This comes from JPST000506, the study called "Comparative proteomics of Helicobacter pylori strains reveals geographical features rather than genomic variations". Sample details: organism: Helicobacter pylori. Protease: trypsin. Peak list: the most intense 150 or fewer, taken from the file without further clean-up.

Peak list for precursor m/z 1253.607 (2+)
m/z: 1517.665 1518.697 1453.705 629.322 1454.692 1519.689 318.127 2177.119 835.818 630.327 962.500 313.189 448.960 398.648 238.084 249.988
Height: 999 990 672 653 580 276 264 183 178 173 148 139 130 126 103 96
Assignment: TTDVTGSITLPEGVEM(+15.99)VMPGDNVK, outside chance, 30%; alternatively TTDVTGSITLPEGVEMVM(+15.99)PGDNVK, outside chance, 30%; alternatively another sequence or form, uncertain, 40%
Measured neutral mass: 2505.199 Da
Ions assigned for the first candidate: 318.13 = b3 | 629.32 = y6 | 630.33 = y6 iso1 | 1453.71 = y14-CH4SO | 1454.69 = y14-CH4SO iso1 | 1517.67 = y14